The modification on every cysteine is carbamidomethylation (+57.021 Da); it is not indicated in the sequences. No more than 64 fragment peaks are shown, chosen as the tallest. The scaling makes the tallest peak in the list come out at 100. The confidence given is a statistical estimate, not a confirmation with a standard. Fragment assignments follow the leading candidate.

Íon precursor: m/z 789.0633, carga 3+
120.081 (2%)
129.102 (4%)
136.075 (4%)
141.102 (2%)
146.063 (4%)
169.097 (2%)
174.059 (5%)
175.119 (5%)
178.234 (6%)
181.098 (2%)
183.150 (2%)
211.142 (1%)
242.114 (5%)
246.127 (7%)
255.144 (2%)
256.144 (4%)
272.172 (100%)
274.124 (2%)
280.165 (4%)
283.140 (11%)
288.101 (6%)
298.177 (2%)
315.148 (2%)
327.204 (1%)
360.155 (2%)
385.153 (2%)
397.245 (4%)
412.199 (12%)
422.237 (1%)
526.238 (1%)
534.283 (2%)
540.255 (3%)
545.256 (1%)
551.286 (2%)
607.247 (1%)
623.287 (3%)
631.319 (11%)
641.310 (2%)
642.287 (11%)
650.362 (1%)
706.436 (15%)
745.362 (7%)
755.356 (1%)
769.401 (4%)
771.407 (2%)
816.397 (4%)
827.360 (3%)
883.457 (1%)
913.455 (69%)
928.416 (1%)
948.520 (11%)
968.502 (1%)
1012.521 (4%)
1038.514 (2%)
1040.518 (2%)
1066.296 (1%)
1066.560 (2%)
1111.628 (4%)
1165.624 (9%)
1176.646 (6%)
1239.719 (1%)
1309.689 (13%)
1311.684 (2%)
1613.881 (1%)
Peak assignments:
175.119: y1
272.172: y2
631.319: y5
745.362: y6
816.397: y7
913.455: y8
1012.521: y9
1309.689: y12
174.059: b1
288.101: b2
385.153: b3
255.144: y2-NH3
1038.514: b18-H2O++
146.063: a1
141.102: int. PA-CO
169.097: int. PA
280.165: int. PTV-H2O
283.140: int. PAN
298.177: int. PTV
327.204: int. TKP
360.155: int. PFD
397.245: int. PTVV
412.199: int. PWQ
526.238: int. NPWQ
540.255: int. PWQQ
642.287: int. PANPFD
769.401: int. PWQQTK
120.081: immonium F
Call: (ac)-MNPWQQTKPTVVPANPFDPR 0.99
Calculated monoisotopic mass: 2364.1685 Da; Backbone bonds with an ion: 11 of 19; Observed mass: 2364.168 Da; Residues whose order the peaks leave open: W4-K8, P9-V11, P16-D18

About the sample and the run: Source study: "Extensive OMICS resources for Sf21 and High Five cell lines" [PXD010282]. Organisms in this study: Spodoptera frugiperda and Trichoplusia ni. Conditions of this sample: strain: High Five; material: cells; extract: tryptic peptides, high pH reversed-phase prefractionated; method: MaxQuant Andromeda peak list, HCD FTMS. Proteins were proteolysed with trypsin. Peaks come from MaxQuant's processed lists, in which most multiply charged fragments are given as 1+.